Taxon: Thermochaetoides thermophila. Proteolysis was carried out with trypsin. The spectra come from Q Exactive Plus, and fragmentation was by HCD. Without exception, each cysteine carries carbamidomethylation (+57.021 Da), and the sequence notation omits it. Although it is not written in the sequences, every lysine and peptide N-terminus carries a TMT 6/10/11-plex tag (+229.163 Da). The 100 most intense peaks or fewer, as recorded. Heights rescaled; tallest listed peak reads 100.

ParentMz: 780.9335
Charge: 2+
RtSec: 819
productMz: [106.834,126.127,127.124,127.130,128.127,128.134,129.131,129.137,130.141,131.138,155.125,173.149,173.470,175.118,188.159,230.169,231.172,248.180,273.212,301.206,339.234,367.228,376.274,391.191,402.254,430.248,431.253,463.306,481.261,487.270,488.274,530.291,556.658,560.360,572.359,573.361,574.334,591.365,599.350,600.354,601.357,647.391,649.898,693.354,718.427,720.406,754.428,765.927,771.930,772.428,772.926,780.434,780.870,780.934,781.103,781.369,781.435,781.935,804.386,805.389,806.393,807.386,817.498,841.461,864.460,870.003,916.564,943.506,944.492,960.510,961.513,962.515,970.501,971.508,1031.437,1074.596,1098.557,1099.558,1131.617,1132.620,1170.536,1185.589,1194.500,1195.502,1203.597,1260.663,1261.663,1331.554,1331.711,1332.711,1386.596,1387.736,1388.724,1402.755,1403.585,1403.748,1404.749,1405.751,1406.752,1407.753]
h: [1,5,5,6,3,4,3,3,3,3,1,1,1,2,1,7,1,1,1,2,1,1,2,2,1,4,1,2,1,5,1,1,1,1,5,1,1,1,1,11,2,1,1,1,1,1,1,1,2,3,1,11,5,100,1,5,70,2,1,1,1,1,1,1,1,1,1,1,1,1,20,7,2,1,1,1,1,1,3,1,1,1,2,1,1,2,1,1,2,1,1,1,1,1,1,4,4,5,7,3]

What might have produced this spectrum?
AEGLPGSEQSK (0.99)

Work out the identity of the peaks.
126.127 = reporter | 127.124 = reporter | 127.130 = reporter | 128.127 = reporter | 128.134 = reporter | 129.131 = reporter | 129.137 = reporter | 130.141 = reporter | 131.138 = reporter | 230.169 = whole tag | 231.172 = whole tag 13C | 273.212 = a1 | 301.206 = b1 | 376.274 = y1 | 402.254 = a2 | 430.248 = b2 | 431.253 = b2 13C | 463.306 = y2 | 481.261 = y7²⁺ | 487.270 = b3 | 488.274 = b3 13C | 572.359 = a4 | 573.361 = a4 13C | 574.334 = y3-NH3 | 591.365 = y3 | 600.354 = b4 | 601.357 = b4 13C | 720.406 = y4 | 754.428 = b6 | 771.930 = p-H2O²⁺ | 772.428 = p-H2O²⁺ 13C | 772.926 = p-H2O²⁺ 13C2 | 780.934 = p²⁺ | 781.435 = p²⁺ 13C | 781.935 = p²⁺ 13C2 | 841.461 = b7 | 864.460 = y6 | 943.506 = y7-H2O | 944.492 = y7-NH3 | 961.513 = y7 | 962.515 = y7 13C | 970.501 = b8 | 971.508 = b8 13C | 1074.596 = y8 | 1098.557 = b9 | 1099.558 = b9 13C | 1131.617 = y9 | 1132.620 = y9 13C | 1185.589 = b10 | 1260.663 = y10 | 1261.663 = y10 13C
Further peaks fit a co-eluting peptide: HYYNTFDTDR/2 at m/z 780.87, with 175.118 = y1 | 391.191 = y3 | 530.291 = b2 | 693.354 = b3 | 1031.437 = y8 | 1170.536 = b7 | 1194.500 = y9